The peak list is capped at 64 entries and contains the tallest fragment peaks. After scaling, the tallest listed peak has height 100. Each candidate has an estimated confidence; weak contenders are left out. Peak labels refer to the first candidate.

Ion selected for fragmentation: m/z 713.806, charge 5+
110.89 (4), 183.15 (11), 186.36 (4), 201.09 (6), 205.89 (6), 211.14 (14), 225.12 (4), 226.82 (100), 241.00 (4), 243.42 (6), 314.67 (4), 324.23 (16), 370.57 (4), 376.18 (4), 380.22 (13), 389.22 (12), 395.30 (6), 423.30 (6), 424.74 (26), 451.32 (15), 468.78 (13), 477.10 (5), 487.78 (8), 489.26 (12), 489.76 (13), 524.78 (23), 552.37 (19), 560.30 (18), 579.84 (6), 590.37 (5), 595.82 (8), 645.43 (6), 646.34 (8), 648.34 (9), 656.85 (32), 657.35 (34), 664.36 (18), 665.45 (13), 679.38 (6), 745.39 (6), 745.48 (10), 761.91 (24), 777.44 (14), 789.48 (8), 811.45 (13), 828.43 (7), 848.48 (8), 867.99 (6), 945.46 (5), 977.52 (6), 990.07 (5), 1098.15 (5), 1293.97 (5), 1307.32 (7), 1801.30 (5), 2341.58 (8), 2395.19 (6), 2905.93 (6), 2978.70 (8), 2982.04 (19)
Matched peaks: 657.35 is y9^2+i, 656.85 is y9^2, 761.91 is y11^2, 664.36 is b5, 324.23 is internal IIP, 451.32 is y1, 777.44 is b6, 811.45 is y12^2, 648.34 is y9-NH3^2, 848.48 is b7, 646.34 is b5-H2O, 977.52 is b8, 867.99 is y13^2, 423.30 is internal PIIV
Leading candidate: (+304.21)-GGASSIAEAAAFGIIPIIVPLPAADNHQQK(+304.21) (probable, 90%)
PTMs: a TMTpro tag on the N-terminus and a TMTpro tag on K30; Intensity explained: 30%; Bonds covered: 9 of 29; Observed mass: 3563.994 Da; Order not fixed by the main ion series: G1-S5, A9-I17, P20-L21, P22-Q29

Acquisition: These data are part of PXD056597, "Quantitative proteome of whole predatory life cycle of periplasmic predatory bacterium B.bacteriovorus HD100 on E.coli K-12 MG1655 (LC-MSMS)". Sample from Bdellovibrio bacteriovorus HD100. Sample conditions: strain: HD100 and K-12 MG1655; material: cell pellet; genotype: wild type; medium: Ca/HEPES buffer. Digest: trypsin. MS instrument: Orbitrap Fusion Lumos.